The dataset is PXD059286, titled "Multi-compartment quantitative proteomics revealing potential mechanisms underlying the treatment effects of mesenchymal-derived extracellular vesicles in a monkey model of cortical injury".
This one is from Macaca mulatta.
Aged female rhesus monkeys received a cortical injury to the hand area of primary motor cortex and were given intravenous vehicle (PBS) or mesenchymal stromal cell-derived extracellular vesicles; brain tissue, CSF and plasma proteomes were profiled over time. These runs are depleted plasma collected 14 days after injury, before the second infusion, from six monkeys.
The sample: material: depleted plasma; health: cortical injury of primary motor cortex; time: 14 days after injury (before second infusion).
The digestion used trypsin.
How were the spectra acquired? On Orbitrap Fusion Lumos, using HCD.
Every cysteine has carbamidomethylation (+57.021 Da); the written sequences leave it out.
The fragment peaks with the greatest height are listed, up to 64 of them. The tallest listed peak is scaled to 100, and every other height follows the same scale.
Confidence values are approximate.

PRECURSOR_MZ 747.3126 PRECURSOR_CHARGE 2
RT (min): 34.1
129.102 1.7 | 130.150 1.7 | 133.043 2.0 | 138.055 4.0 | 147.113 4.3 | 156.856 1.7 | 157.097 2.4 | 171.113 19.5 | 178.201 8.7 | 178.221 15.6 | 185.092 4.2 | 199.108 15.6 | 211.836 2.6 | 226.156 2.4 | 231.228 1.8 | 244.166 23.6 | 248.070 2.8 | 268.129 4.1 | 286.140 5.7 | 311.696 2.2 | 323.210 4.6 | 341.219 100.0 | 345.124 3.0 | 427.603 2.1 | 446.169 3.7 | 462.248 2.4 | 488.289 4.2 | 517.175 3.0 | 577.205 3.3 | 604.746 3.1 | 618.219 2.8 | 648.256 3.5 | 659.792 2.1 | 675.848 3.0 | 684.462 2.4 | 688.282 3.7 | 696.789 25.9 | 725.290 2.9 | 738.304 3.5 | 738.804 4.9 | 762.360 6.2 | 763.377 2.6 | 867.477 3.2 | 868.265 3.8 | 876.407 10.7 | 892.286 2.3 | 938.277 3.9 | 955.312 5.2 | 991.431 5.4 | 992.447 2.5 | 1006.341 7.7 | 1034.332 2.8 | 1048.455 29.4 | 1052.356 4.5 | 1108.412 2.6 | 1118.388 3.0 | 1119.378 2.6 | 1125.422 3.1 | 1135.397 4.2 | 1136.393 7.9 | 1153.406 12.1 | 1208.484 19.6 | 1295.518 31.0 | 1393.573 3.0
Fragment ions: 147.113 (y1); 244.166 (y2); 341.219 (y3); 488.289 (y4); 762.360 (y6); 876.407 (y7); 991.431 (y8); 1048.455 (y9); 1208.484 (y10); 604.746 (y10++); 1295.518 (y11); 648.256 (y11++); 696.789 (y12++); 199.108 (b2); 286.140 (b3); 446.169 (b4); 618.219 (b6); 892.286 (b8); 1006.341 (b9); 1153.406 (b10); 129.102 (y1-H2O); 226.156 (y2-H2O); 323.210 (y3-H2O); 688.282 (y12-NH3++); 268.129 (b3-H2O); 1135.397 (b10-H2O); 171.113 (a2); 738.304 (precursor-H2O++); 738.804 (precursor-NH3++); 157.097 (internal-PS-CO); 185.092 (internal-PS); 248.070 (internal-SC); 345.124 (internal-PSC); 517.175 (internal-PSCGD); 133.043 (imm C(cam))
Peptide matches:
1. TPSCGDNCNFPPK | 0.99
Modified residues: only the fixed ones
Mass error: +2.1 ppm
Intensity explained: 78%
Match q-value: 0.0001